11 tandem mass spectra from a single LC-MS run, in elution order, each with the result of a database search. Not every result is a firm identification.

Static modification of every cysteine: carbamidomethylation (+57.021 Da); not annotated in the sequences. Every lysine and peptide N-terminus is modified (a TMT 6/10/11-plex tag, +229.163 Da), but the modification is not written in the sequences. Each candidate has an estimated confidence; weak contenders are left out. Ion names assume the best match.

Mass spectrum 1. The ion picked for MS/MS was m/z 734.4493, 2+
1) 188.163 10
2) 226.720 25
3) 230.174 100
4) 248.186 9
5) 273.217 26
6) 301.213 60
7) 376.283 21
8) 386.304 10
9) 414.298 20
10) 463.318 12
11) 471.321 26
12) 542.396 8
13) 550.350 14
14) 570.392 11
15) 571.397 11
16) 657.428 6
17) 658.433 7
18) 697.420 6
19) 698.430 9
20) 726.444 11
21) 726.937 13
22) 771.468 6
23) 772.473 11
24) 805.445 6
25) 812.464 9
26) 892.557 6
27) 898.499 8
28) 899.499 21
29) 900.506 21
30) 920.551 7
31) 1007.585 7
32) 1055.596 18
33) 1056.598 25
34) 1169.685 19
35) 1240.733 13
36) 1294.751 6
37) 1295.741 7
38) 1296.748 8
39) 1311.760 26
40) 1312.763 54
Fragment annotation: whole tag = 230.17, a1 = 273.22, b1 = 301.21, y1 = 376.28, a2 = 386.30, b2 = 414.30, y2 = 463.32, b3 = 471.32, a4 = 542.40, y3 = 550.35, b4 = 570.39, b5 = 657.43, y4 = 697.42, b6 = 771.47, y6 = 898.50
Proposed peptide: AIGVSNFSSK [confident]
Observed mass: 1466.884 Da; Order not shown by the fragments: none

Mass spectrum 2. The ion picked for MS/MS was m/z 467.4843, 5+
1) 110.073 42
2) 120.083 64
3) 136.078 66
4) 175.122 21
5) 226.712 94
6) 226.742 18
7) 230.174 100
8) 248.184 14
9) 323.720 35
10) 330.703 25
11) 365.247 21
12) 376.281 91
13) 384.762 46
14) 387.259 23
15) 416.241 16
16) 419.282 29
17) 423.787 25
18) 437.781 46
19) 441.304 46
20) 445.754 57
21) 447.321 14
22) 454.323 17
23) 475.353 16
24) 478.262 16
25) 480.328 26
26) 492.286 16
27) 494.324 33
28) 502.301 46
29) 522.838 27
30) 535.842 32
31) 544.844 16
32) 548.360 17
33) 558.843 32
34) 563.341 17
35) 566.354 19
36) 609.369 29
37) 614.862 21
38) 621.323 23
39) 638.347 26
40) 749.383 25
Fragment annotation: whole tag = 230.17, y3++ = 323.72, y1 = 376.28, b3++ = 387.26, b4++ = 437.78, y5++ = 445.75, b5++ = 494.32, y6++ = 502.30, b6-H2O++ = 535.84, b6++ = 544.84, y7++ = 558.84, b7++ = 609.37, y8-NH3++ = 614.86
Proposed peptide: GKETLTELIEDNRK [probable]
Observed mass: 2332.385 Da; Order not shown by the fragments: G1-E3, E10-D11, N12-R13

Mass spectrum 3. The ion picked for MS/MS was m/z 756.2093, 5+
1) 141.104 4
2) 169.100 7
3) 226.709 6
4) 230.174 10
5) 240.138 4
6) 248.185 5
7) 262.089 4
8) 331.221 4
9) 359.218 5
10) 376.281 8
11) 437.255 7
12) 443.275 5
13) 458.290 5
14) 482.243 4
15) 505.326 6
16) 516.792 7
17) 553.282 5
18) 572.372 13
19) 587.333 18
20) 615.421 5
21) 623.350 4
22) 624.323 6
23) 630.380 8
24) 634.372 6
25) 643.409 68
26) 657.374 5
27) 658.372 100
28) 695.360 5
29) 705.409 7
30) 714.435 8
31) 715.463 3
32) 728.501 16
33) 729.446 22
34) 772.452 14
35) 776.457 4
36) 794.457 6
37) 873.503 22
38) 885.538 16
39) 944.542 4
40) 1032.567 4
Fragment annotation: whole tag = 230.17, int. AAP = 240.14, y1 = 376.28, y6++ = 437.26, y2 = 505.33, y3 = 634.37, y4 = 705.41, b5 = 772.45, y6 = 873.50, b6 = 885.54, y7 = 944.54, b7 = 1032.57
Proposed peptide: NVTDLIM[+15.9949]NVGAGGGGGAPVAAAAPAAGGGAAAAPAAEEK [probable]
Observed mass: 3776.010 Da; Order not shown by the fragments: N1-L5, N8-A32, P34-A35

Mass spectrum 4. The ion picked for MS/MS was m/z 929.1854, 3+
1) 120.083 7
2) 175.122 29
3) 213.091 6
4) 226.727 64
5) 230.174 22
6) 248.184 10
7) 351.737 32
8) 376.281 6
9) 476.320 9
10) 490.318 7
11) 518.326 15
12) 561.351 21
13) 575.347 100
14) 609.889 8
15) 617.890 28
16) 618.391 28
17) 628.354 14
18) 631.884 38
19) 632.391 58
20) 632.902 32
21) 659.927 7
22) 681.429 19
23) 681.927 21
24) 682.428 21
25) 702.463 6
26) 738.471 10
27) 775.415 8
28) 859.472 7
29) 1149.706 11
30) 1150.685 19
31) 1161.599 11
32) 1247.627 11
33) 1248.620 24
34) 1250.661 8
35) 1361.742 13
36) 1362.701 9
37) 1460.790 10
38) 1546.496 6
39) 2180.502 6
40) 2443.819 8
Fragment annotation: imm F = 120.08, y1 = 175.12, whole tag = 230.17, b2++ = 351.74, b5++ = 518.33, b6++ = 575.35, y6 = 628.35, b7++ = 631.88, b7++ M+1 = 632.39, b7++ M+2 = 632.90, b8++ = 681.43, b8++ M+1 = 681.93, b8++ M+2 = 682.43, b2 = 702.46, y7 = 775.42, b6 = 1149.71, y13-CH4SO = 1247.63
Proposed peptide: KDLYGNIVLSGGSTM[+15.9949]FPGIADR [probable]
Observed mass: 2784.534 Da; Order not shown by the fragments: K1-D2, L3-G5, L9-M15, P17-D21

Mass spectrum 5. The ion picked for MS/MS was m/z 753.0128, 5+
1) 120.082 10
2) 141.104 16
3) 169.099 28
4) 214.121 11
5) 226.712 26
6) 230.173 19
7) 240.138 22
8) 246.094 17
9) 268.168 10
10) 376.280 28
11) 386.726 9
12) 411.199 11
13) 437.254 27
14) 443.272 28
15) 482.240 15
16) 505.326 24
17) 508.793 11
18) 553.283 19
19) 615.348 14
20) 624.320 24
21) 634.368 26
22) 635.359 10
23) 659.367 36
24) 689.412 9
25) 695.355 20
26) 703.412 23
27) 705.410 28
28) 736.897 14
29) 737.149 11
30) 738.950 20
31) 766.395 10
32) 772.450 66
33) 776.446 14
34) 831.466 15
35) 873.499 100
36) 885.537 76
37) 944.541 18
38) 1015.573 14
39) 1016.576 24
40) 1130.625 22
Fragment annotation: int. AP-CO = 141.10, int. AP = 169.10, int. NV = 214.12, whole tag = 230.17, int. AAP = 240.14, int. MN = 246.09, int. APV = 268.17, y1 = 376.28, int. PAAGGG = 411.20, y6++ = 437.25, y2 = 505.33, y3 = 634.37, b4 = 659.37, y4 = 705.41, b5 = 772.45, y5 = 776.45, y6 = 873.50, b6 = 885.54, y7 = 944.54, y8 = 1015.57, b7 = 1016.58, b8 = 1130.63
Proposed peptide: NVTDLIMNVGAGGGGGAPVAAAAPAAGGGAAAAPAAEEK [probable]
Observed mass: 3760.028 Da; Order not shown by the fragments: N1-D4, V9-A31

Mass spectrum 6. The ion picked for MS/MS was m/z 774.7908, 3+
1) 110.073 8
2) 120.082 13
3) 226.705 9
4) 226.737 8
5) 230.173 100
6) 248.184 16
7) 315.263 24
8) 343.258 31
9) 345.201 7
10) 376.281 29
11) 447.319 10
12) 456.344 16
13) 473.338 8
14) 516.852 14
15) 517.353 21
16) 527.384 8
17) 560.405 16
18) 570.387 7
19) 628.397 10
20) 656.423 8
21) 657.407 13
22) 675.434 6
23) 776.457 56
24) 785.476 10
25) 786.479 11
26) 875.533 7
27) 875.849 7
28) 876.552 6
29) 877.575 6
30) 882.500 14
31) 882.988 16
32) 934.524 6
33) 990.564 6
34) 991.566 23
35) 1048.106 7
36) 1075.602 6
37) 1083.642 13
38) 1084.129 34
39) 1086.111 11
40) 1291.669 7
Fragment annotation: imm F = 120.08, whole tag = 230.17, a1 = 315.26, b1 = 343.26, y1 = 376.28, y2 = 447.32, b2 = 456.34, y5++ = 516.85, b3 = 527.38, y3 = 560.41, b4 = 656.42, y4 = 675.43, b5 = 785.48, y13++ = 990.56
Proposed peptide: ILAEEFGWDKDLAK [confident]
Observed mass: 2321.351 Da; Order not shown by the fragments: F6-D9

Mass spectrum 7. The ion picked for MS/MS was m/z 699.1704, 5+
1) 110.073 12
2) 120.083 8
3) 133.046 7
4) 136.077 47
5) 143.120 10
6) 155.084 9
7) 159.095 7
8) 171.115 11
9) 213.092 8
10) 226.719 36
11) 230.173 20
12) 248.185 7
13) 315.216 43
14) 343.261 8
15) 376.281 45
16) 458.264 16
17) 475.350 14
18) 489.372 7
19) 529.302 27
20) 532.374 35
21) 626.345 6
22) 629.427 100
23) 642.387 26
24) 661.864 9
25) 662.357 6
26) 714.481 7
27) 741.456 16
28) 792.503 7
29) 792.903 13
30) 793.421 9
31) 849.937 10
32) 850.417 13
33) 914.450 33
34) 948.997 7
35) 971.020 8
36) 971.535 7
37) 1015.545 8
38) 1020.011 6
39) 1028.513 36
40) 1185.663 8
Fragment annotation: imm H = 110.07, imm F = 120.08, imm C(cam) = 133.05, imm Y = 136.08, int. IG-CO = 143.12, int. PG = 155.08, int. IG = 171.12, whole tag = 230.17, y4++ = 315.22, y1 = 376.28, b2 = 458.26, y2 = 475.35, b3 = 529.30, y3 = 532.37, y4 = 629.43, b4 = 642.39, b10++ = 661.86, b10++ M+1 = 662.36, b5 = 741.46, y5 = 792.50, b12++ = 792.90, b13++ = 849.94, b14++ = 914.45, b7 = 1015.55, b16-NH3++ = 1020.01, b16++ = 1028.51, b9 = 1185.66
Proposed peptide: NNAIVCNIGHFDNEIDMLGLETYPGVK [confident]
Observed mass: 3490.816 Da; Order not shown by the fragments: N1-N2, C6-N7, I8-G9, F11-D12, I15-D16, M17-T22

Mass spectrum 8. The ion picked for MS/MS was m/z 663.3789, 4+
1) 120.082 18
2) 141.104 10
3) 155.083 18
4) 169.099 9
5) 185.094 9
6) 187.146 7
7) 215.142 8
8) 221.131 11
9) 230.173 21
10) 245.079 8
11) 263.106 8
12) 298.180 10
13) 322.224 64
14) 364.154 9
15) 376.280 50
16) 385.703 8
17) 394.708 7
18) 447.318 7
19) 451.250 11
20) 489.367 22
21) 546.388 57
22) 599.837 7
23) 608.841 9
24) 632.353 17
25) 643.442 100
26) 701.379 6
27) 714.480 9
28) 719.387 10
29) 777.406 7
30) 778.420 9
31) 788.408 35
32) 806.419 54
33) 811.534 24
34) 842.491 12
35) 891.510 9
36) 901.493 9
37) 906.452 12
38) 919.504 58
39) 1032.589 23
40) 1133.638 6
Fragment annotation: imm F = 120.08, int. PA-CO = 141.10, int. PG = 155.08, int. PA = 169.10, int. LT-CO = 187.15, int. LT = 215.14, whole tag = 230.17, int. DE = 245.08, int. FD = 263.11, y4++ = 322.22, int. TFD = 364.15, y1 = 376.28, y2 = 489.37, y3 = 546.39, b4 = 632.35, y4 = 643.44, b5-H2O = 701.38, y5 = 714.48, b5 = 719.39, a6 = 778.42, b6-H2O = 788.41, b6 = 806.42, y6 = 811.53, a7 = 891.51, b7-H2O = 901.49, b7 = 919.50, b8 = 1032.59, b9 = 1133.64
Proposed peptide: VSTDSSLLTTLTFDEPAPGLK [confident]
Observed mass: 2649.486 Da; Order not shown by the fragments: V1-D4, T10-E15

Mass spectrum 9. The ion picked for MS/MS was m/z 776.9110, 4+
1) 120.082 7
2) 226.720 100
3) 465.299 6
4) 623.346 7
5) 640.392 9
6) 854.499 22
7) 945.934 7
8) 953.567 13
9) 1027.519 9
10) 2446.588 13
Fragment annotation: imm F = 120.08, y3 = 623.35, b4 = 640.39, b6 = 854.50, b7 = 953.57, y6 = 1027.52
Proposed peptide: APELVDVPWEGAATMPALFEQSCK [possible]
Observed mass: 3103.615 Da

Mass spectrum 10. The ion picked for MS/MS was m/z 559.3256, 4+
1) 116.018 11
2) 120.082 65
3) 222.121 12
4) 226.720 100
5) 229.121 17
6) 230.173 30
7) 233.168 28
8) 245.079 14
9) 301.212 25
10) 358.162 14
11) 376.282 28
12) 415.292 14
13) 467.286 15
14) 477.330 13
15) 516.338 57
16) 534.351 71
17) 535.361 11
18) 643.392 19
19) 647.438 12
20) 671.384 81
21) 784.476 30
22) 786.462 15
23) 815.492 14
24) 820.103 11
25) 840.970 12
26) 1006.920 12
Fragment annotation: imm F = 120.08, int. ID = 229.12, whole tag = 230.17, int. DE = 245.08, b1 = 301.21, int. IDE = 358.16, y1 = 376.28, y2 = 477.33, y3-H2O = 516.34, y3 = 534.35, y3 M+1 = 535.36, a4 = 643.39, y4 = 647.44, b4 = 671.38, b5 = 784.48, y6-H2O = 815.49
Proposed peptide: APCIIFIDEIDAIGTK [probable]
Observed mass: 2233.273 Da; Order not shown by the fragments: P2-I4, F6-A12

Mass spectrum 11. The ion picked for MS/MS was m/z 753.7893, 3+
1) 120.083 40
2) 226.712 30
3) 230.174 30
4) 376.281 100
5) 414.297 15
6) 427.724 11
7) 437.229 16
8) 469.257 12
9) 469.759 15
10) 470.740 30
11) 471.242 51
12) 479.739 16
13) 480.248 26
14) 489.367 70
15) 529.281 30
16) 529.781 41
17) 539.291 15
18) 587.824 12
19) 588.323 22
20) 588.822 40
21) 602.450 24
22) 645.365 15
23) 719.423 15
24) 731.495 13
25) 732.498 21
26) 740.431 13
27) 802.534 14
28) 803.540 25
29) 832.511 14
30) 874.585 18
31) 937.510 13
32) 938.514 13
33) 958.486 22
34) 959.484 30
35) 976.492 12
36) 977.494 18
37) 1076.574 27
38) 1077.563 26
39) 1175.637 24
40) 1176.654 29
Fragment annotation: whole tag = 230.17, y1 = 376.28, y2 = 489.37, y3 = 602.45, y4 = 731.50, y5 = 802.53, b8-H2O = 958.49, b8 = 976.49
Proposed peptide: EVGDGTTSVVIVAAELLK [probable]
Observed mass: 2258.346 Da; Order not shown by the fragments: E1-S8, V9-A13

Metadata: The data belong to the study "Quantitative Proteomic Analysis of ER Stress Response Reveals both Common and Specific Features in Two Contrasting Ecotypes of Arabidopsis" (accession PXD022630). Taxonomy: Arabidopsis thaliana. The study compares the proteome response to endoplasmic reticulum stress, induced by tunicamycin, in seedlings of two Arabidopsis ecotypes (Col and Ler) differing in stress sensitivity, with a bzip28 bzip60 double mutant in the Col background as a further control. Untreated and treated seedlings were analysed in three biological replicates using TMT isobaric labelling, so each run holds a mix of conditions. Whole 9-day-old seedlings treated 12 h with 5 µg/mL tunicamycin or untreated; urea lysis, TCA precipitation, trypsin digestion, TMT labelling, high-pH reverse-phase fractionation, nanoLC-MS/MS on Q Exactive Plus. Recorded for this sample: material: whole seedlings. The peptides come from proteins digested with trypsin. The fragmentation method was HCD.